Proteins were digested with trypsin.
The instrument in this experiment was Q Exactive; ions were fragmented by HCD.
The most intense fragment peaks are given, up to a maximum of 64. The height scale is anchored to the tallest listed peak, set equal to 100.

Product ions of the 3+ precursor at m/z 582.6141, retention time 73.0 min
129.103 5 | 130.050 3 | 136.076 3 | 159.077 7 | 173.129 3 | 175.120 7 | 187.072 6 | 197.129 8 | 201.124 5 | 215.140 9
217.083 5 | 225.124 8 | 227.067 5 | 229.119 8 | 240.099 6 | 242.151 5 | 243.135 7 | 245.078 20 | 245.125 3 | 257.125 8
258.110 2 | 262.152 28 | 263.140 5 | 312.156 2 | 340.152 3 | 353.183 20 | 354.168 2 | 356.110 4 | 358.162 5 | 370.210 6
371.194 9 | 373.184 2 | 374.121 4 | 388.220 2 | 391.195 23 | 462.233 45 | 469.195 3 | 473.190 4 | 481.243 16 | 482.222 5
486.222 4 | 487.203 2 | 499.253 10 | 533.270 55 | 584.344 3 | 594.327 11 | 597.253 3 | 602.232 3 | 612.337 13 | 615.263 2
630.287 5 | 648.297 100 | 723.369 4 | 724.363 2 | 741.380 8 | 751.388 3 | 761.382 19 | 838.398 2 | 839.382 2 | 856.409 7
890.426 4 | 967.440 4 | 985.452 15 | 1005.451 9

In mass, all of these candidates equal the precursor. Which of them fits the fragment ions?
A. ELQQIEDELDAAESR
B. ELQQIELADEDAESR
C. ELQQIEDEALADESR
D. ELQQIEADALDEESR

Option A.

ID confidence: near certain, 99%
Ions assigned: 175.12 = y1, 262.15 = y2, 391.20 = y3, 462.23 = y4, 533.27 = y5, 648.30 = y6, 761.38 = y7, 890.43 = y8, 1005.45 = y9, 243.14 = b2, 371.19 = b3, 499.25 = b4, 612.34 = b5, 741.38 = b6, 856.41 = b7, 985.45 = b8, 245.13 = y2-NH3, 373.18 = y3-H2O, 630.29 = y6-H2O, 225.12 = b2-H2O, 353.18 = b3-H2O, 354.17 = b3-NH3, 481.24 = b4-H2O, 482.22 = b4-NH3, 594.33 = b5-H2O, 723.37 = b6-H2O, 838.40 = b7-H2O, 839.38 = b7-NH3, 967.44 = b8-H2O, 215.14 = a2, 584.34 = a5, 159.08 = internal DA-CO, 187.07 = internal DA, 201.12 = internal LD-CO, 217.08 = internal ES, 227.07 = internal ED-H2O, 229.12 = internal LD, 242.15 = internal LQ, 245.08 = internal ED, 257.13 = internal QQ, 258.11 = internal DAA, 340.15 = internal IED-H2O, 356.11 = internal EDE-H2O, 358.16 = internal IED, 370.21 = internal LQQ, 374.12 = internal EDE, 473.19 = internal DELD, 486.22 = internal QIED, 487.20 = internal IEDE